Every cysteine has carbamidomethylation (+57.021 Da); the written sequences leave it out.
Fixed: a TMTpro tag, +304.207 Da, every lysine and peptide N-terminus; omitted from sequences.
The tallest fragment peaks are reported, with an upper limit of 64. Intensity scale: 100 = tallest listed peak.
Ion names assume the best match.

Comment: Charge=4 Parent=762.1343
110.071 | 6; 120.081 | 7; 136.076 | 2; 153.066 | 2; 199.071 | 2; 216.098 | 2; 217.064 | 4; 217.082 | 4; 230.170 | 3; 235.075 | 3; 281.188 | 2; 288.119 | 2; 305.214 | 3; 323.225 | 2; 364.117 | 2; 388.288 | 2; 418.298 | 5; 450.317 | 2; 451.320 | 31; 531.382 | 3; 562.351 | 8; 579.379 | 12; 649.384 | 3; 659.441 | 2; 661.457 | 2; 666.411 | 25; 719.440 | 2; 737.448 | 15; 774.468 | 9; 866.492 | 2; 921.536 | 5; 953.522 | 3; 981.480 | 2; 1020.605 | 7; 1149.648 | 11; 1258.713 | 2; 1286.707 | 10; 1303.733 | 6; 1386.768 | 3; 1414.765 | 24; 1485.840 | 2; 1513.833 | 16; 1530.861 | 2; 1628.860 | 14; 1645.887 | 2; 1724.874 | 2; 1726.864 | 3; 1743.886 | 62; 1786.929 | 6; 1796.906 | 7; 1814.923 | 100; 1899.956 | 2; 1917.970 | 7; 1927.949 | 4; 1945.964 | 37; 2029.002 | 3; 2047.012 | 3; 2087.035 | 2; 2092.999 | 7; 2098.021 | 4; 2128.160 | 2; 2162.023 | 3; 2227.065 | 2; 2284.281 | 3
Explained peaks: {"y1": 451.320, "y2": 579.379, "y3": 666.411, "y4": 737.448, "y5": 866.492, "y6": 953.522, "b1": 418.298, "b2": 531.382, "b3": 659.441, "b4": 774.468, "b5": 921.536, "b6": 1020.605, "b7": 1149.648, "b8": 1286.707, "b9": 1414.765, "b10": 1513.833, "b11": 1628.860, "b12": 1743.886, "b13": 1814.923, "b14^2": 981.480, "b15": 2092.999, "y2-17": 562.351, "y3-17": 649.384, "y4-18": 719.440, "b12-17": 1726.864, "b13-18": 1796.906, "b15-64": 2029.002, "b16-18": 2162.023, "a8": 1258.713, "a9": 1386.768, "a10": 1485.840, "a13": 1786.929, "internal SE-18": 199.071, "internal SQ": 216.098, "internal SE": 217.082, "internal SEA": 288.119, "imm H": 110.071, "imm F": 120.081, "tag ion": 305.214}
Peptide: ILQDFVEHQVDDAM(+15.99)MSEASQK
ID confidence: medium
Could also be: ILQDFVEHQVDDAMM(+15.99)SEASQK (very low)
Protein match: Asparagine synthetase [glutamine-hydrolyzing] (Asns, P49088) | Location: 484-504

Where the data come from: The sample material stems from Rattus norvegicus. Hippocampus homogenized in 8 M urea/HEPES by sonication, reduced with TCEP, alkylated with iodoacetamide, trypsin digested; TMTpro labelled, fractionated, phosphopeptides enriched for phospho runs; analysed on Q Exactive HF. Recorded for this sample: material: hippocampus; time: young adult (8 weeks old at start); tmt mix: ethanol gavage and water gavage rats; fraction: 21. Proteins were cut into peptides with trypsin. Acquired on Q Exactive HF.